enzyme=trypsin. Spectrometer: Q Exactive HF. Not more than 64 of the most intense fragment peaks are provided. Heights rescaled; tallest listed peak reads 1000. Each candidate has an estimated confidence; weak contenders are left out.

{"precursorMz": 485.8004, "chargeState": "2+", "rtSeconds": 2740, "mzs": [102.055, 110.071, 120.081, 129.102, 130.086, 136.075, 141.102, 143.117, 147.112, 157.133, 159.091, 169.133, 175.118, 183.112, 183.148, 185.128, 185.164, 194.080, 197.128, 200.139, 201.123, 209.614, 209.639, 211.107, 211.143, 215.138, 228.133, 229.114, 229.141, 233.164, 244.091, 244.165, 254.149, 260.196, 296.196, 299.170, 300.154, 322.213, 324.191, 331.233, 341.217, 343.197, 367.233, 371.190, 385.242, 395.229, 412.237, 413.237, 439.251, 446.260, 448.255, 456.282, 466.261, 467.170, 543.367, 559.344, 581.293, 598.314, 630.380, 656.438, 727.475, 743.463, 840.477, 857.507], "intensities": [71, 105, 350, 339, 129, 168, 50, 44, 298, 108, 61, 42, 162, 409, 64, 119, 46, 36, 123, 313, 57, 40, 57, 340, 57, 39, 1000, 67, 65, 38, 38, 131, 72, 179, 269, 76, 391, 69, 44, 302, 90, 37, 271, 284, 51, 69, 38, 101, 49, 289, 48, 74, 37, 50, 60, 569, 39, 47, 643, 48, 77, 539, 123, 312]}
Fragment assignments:
m/z 129.102: y1-H2O+
m/z 130.086: y1-NH3+
m/z 147.112: y1+
m/z 157.133: int LA-CO
m/z 185.128: int LA
m/z 200.139: a2+
m/z 211.107: b2-NH3+
m/z 228.133: b2+
m/z 260.196: y2+
m/z 299.170: int NLA
m/z 300.154: int ALD
m/z 324.191: b3-NH3+
m/z 331.233: y3+
m/z 341.217: b3+
m/z 371.190: int ALDA
m/z 395.229: b4-NH3+
m/z 413.237: int LALD
m/z 446.260: y4+
m/z 559.344: y5+
m/z 630.380: y6+
m/z 743.463: y7+
m/z 840.477: y8-NH3+
m/z 857.507: y8+
Best hit: LNLALDALK, probability 99%
Modifications: none; Chemical formula: C44H79N11O13; Monoisotopic mass: 969.5859 Da; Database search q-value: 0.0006; Precursor neutral mass: 969.586 Da